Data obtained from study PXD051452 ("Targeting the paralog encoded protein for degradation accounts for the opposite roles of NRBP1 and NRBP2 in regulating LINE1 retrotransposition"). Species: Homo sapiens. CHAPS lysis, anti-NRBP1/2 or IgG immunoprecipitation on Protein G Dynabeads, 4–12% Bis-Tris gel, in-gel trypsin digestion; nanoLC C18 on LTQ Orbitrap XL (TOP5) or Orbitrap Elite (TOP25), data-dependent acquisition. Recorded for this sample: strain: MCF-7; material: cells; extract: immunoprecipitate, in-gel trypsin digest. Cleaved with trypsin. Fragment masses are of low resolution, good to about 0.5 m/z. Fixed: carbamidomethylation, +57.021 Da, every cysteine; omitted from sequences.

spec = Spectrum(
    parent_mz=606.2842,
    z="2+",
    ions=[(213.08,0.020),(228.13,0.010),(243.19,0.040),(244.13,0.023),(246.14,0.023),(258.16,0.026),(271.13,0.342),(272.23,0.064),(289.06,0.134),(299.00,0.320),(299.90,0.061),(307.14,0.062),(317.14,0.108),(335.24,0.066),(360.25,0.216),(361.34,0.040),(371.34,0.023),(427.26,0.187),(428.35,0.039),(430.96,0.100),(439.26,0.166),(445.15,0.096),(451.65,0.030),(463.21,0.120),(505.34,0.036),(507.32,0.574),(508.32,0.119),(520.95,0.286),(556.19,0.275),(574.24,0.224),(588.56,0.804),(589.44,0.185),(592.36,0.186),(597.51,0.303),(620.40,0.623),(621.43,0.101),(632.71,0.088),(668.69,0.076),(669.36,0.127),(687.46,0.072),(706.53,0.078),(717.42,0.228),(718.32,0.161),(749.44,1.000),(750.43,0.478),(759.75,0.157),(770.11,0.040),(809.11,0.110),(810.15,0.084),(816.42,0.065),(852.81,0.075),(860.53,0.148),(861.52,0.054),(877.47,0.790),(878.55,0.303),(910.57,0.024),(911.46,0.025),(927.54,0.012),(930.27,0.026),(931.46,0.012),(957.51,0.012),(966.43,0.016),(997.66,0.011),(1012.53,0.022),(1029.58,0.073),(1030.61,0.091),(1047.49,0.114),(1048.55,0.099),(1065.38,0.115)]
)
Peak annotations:
mz,ion
228.13,y(2)-H2O
246.14,y(2)
307.14,a(2)
317.14,b(2)-H2O
335.24,b(2)
360.25,y(3)
361.34,y(3) iso1
439.26,y(7) 2+
445.15,b(3)-H2O
463.21,b(3)
507.32,y(4)
508.32,y(4) iso1
520.95,y(8) 2+
574.24,b(4)-H2O
592.36,b(4)
597.51,parent-H2O 2+
620.40,y(5)
621.43,y(5) iso1
687.46,b(5)-H2O
749.44,y(6)
750.43,y(6) iso1
860.53,y(7)-NH3
861.52,y(7)-NH3 iso1
877.47,y(7)
878.55,y(7) iso1
966.43,b(7)
1047.49,b(8)-H2O
1065.38,b(8)
Peptide matches: {"(ac)-EYQELM(ox)NVK": 0.80}